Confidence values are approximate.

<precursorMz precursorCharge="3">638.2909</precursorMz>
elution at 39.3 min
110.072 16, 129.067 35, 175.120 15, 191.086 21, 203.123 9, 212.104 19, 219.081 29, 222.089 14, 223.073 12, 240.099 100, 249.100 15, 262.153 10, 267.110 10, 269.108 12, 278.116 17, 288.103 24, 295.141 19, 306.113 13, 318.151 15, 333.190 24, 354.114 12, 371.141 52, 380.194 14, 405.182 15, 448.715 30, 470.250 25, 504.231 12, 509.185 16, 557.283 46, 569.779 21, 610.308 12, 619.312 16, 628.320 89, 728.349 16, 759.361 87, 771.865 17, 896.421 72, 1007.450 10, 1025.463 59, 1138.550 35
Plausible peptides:
* (-17.03)-QQMSSMVIEHMASHGTR - secure
Error: +6.2 ppm
Protein: Thioredoxin reductase 2, mitochondrial (TXNRD2, Q9NNW7)
Position in protein: 258-274
Precursor neutral mass: 1911.851 Da
Assignments: 110.07 [immonium H]; 175.12 [y1]; 191.09 [internal-MS-CO]; 212.10 [a2]; 219.08 [internal-MS]; 222.09 [b2-H2O]; 223.07 [b2-NH3]; 240.10 [b2]; 249.10 [internal-EH-H2O]; 267.11 [internal-EH]; 269.11 [internal-HM]; 288.10 [internal-MSS-H2O]; 306.11 [internal-MSS]; 318.15 [internal-SMV]; 333.19 [y3]; 354.11 [b3-NH3]; 371.14 [b3]; 380.19 [internal-IEH]; 405.18 [internal-SSMV]; 448.72 [y8 2+]; 470.25 [y4]; 504.23 [y9-H2O 2+]; 557.28 [y5]; 569.78 [y10 2+]; 610.31 [y6-H2O]; 619.31 [y11 2+]; 628.32 [y6]; 728.35 [y13 2+]; 759.36 [y7]; 771.87 [y14 2+]; 896.42 [y8]; 1007.45 [y9-H2O]; 1025.46 [y9]; 1138.55 [y10]

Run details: Organism of origin: Homo sapiens. Method used for fragmentation: HCD.